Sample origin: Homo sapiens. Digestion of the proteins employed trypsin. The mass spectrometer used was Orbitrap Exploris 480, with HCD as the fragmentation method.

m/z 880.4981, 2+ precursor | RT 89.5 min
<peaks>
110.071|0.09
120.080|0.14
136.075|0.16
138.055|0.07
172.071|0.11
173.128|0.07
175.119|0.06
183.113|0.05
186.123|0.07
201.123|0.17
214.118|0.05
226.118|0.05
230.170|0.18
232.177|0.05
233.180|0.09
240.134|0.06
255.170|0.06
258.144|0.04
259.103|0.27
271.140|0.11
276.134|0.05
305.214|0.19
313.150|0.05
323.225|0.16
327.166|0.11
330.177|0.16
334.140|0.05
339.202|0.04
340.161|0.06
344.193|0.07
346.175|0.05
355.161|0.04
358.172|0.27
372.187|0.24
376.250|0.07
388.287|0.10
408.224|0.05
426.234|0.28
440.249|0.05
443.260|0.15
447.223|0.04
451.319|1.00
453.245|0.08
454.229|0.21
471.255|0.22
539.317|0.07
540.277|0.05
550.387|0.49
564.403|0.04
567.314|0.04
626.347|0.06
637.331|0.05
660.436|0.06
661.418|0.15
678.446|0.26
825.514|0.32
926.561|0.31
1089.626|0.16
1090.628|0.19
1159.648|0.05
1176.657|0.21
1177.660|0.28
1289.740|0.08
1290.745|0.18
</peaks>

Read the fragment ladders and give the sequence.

Precursor at m/z 880.4981 and 2+, hence neutral mass 1758.982 Da.

Beginning at water plus a proton (19.018), read the y ions from the C-terminus:
y1 451.319: +432.301 = K(+304.21)
y2 550.387: +99.068 = V
y3 678.446: +128.059 = Q
y4 825.514: +147.068 = F
y5 926.561: +101.047 = T
y6 1089.626: +163.065 = Y
y7 1176.657: +87.031 = S
y8 1289.740: +113.083 = L/I
Beyond the last y ion, up to the whole peptide (MH+): 470.25 = residues left unassigned

Beginning at a proton (1.007), read the b ions from the N-terminus:
b2 201.123: +200.116 = a gap that fits L/I + S, or T + V (order open)
b3 258.144: +57.021 = G
b4 372.187: +114.043 = N
b5 471.255: +99.068 = V

From these steps alone: <gap 200.116>GNVLSYTFQVK[TMTpro]. Read L as L or I.

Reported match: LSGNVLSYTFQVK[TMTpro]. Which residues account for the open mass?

200.116 Da is LS, whose residues add up to 200.116.
The peptide's calculated mass is 1758.984 Da.

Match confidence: 99%
Peaks accounted for: {"120.080": "imm. F", "136.075": "imm. Y", "172.071": "internal GN", "173.128": "a2", "183.113": "b2-H2O", "186.123": "internal NV-CO", "201.123": "b2", "214.118": "internal NV", "240.134": "b3-H2O", "258.144": "b3", "259.103": "internal SGN", "271.140": "internal GNV", "276.134": "internal FQ", "305.214": "tag ion", "344.193": "a4", "355.161": "b4-NH3", "358.172": "internal SGNV", "372.187": "b4", "443.260": "a5", "451.319": "y1", "453.245": "b5-H2O", "454.229": "b5-NH3", "471.255": "b5", "550.387": "y2", "567.314": "b6-NH3", "660.436": "y3-H2O", "661.418": "y3-NH3", "678.446": "y3", "825.514": "y4", "926.561": "y5", "1089.626": "y6", "1090.628": "y6 isotope", "1176.657": "y7", "1177.660": "y7 isotope", "1289.740": "y8"}